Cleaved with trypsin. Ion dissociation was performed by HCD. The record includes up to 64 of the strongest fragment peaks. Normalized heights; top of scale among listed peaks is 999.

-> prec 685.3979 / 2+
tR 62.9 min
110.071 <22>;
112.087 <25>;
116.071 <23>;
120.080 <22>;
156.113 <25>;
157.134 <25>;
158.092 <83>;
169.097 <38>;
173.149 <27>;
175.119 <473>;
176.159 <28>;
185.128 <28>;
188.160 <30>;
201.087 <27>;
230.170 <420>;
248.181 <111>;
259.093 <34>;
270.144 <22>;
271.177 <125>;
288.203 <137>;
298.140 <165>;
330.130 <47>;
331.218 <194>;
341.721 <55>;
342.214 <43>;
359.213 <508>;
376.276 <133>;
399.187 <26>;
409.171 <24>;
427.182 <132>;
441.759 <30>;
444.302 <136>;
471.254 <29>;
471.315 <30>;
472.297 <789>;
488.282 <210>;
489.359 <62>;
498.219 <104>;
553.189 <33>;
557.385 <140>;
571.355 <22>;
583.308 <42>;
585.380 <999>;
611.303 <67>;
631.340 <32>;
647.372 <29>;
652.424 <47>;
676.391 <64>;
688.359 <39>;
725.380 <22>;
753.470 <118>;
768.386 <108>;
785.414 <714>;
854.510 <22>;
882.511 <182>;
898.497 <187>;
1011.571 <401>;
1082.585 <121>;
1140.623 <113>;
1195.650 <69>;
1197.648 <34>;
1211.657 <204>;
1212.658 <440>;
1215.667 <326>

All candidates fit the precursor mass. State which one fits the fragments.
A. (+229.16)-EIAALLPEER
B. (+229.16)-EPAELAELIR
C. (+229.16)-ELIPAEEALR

C ((+229.16)-ELIPAEEALR).

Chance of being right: 0.99
Identified fragments:
R-NH3 immonium: 112.087
int. AL-CO: 157.134
y1-NH3: 158.092
int. PA: 169.097
y1: 175.119
int. AL: 185.128
int. AE: 201.087
tag ion: 230.170
int. EE: 259.093
y2-NH3: 271.177
y2: 288.203
int. PAE: 298.140
int. AEE: 330.130
a1: 331.218
y3-NH3: 342.214
b1: 359.213
int. PAEE: 427.182
a2: 444.302
y4-NH3: 471.254
b2: 472.297
y4: 488.282
int. PAEEA: 498.219
a3: 557.385
b3: 585.380
int. PAEEAL: 611.303
precursor-H2O²⁺: 676.391
y6: 688.359
b5: 753.470
y7-NH3: 768.386
y7: 785.414
b6: 882.511
y8: 898.497
b8: 1082.585